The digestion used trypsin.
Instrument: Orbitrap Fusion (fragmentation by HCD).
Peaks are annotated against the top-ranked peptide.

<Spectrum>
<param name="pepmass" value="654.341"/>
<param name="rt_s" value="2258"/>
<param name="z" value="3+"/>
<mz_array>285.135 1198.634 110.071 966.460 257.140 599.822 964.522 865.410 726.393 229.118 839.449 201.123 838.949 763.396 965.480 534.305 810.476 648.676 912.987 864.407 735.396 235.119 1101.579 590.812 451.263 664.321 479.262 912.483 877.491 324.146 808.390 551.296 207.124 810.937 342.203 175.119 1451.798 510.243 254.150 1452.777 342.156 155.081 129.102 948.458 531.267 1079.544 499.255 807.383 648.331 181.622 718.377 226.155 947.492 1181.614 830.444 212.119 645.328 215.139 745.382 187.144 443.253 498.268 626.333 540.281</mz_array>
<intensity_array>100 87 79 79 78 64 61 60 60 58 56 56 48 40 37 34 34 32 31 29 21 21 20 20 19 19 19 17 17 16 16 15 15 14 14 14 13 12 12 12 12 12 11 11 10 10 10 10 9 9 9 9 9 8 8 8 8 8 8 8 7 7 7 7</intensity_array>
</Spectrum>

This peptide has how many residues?
Residues: 18.

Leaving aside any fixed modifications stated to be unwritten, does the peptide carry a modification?
No, nothing to report.

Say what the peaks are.
175.119 → y1+
534.305 → y4+
877.491 → y7+
964.522 → y8+
1101.579 → y9+
551.296 → y9++
1198.634 → y10+
599.822 → y10++
726.393 → y13++
838.949 → y16++
912.483 → y17++
285.135 → b2+
342.156 → b3+
510.243 → b5+
664.321 → b7+
763.396 → b8+
499.255 → b10++
947.492 → y8-NH3+
1181.614 → y10-NH3+
590.812 → y10-H2O++
324.146 → b3-H2O+
745.382 → b8-H2O+
257.140 → a2+
735.396 → a8+
155.081 → GP internal
207.124 → PH-CO internal
226.155 → KP internal
235.119 → PH internal
254.150 → PGV internal
110.071 → immonium H
839.449 → y16++ iso1
912.987 → y17++ iso1

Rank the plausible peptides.
HFGPAPGVPHSNTKPYVR (secure)
Likely also present: DLLTGGGNETTTK, 2+, precursor 653.83. Ions: b2+ 229.118, b3+ 342.203, b4+ 443.253, y8+ 807.383, y9+ 864.407